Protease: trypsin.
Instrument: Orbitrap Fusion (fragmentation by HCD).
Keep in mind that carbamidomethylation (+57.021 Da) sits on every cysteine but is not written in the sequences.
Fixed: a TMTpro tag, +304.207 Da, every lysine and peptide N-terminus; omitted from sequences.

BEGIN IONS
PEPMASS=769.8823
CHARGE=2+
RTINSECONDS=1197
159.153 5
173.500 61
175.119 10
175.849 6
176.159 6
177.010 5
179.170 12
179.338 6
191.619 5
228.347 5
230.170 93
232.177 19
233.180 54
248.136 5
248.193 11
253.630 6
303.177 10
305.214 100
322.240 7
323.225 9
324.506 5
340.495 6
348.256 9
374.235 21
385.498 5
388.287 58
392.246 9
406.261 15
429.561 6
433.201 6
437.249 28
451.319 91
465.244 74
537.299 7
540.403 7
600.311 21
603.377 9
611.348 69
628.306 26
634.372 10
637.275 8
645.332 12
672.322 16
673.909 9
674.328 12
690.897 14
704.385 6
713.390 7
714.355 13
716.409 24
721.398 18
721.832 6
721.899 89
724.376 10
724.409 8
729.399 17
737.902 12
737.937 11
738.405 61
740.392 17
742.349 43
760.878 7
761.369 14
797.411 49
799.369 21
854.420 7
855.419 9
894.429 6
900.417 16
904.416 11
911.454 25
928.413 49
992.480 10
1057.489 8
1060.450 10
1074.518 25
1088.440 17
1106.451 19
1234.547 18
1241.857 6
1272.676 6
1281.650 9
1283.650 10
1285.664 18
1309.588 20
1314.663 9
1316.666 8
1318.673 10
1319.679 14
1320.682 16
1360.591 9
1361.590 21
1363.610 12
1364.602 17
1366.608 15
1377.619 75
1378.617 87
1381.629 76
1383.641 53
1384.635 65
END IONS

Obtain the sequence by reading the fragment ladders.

The precursor sits at m/z 769.8823 with charge 2+, so the neutral mass is 1537.750 Da.

y ions, from the C-terminus, starting at water plus a proton (19.018):
y1 451.319: +432.301 = K(+304.21)
y2 611.348: +160.029 = C(+57.02)
y3 740.392: +129.044 = E
y4 797.411: +57.019 = G
y5 911.454: +114.043 = N
y6 1074.518: +163.064 = Y
Remaining mass between the last y ion and MH+: 464.24 = C(+57.02) with the terminal +304.21

b series, reading in from the N-terminus, initial value a proton (1.007):
b1 465.244: +464.237 = C(+57.02) with the terminal +304.21
b2 628.306: +163.062 = Y
b3 742.349: +114.043 = N
b4 799.369: +57.020 = G
b5 928.413: +129.044 = E
b6 1088.440: +160.027 = C(+57.02)
What is left from the last b ion to MH+ less water: 432.31 = K(+304.21)

We match the spectrum to CYNGECK, calculated mass 1537.751 Da.

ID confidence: 99%
Peak assignments:
305.214: whole tag
437.249: a1
451.319: y1
465.244: b1
600.311: a2
611.348: y2
628.306: b2
714.355: a3
740.392: y3
742.349: b3
760.878: prec-H2O++
761.369: prec-NH3++
797.411: y4
799.369: b4
894.429: y5-NH3
900.417: a5
911.454: y5
928.413: b5
1057.489: y6-NH3
1060.450: a6
1074.518: y6
1088.440: b6